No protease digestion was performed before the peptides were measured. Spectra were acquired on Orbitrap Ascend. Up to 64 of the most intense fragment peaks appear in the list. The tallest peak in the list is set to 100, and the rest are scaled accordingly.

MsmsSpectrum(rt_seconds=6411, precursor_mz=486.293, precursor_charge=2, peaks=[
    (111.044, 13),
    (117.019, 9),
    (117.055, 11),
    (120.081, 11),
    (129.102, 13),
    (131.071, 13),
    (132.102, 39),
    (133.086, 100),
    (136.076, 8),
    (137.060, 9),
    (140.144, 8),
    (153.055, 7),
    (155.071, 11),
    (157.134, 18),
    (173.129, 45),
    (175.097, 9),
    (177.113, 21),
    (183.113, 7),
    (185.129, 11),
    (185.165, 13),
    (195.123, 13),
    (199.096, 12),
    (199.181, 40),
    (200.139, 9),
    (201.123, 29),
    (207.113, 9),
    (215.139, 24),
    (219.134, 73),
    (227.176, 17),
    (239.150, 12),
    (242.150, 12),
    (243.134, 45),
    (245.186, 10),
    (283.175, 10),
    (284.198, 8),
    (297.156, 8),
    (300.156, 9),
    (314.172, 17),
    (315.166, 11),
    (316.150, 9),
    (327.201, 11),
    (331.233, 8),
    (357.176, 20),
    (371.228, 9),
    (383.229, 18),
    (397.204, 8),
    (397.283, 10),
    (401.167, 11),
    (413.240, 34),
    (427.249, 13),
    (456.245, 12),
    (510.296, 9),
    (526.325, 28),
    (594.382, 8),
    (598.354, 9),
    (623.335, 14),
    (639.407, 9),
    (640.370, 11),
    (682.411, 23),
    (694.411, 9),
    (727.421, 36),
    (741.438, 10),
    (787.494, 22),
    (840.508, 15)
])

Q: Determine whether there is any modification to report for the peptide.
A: No, nothing to report.

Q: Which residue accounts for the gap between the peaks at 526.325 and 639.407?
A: For a gap of 113.082, the match is leucine or isoleucine (L/I), with residue mass 113.084.

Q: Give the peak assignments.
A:
- y1 +L, 132.10
- y2 +S, 219.13
- b2 +IE, 243.13
- b3 +A, 314.17
- b4 +V, 413.24
- b5 +L, 526.33
- b6 +L, 639.41
- y2-H2O, 201.12
- y3-H2O, 315.17
- y3-NH3, 316.15
- a2, 215.14
- internal AVL, 284.20
- internal EAV, 300.16
- internal AVLL, 397.28

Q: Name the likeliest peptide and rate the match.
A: IEAVLLNSL - very high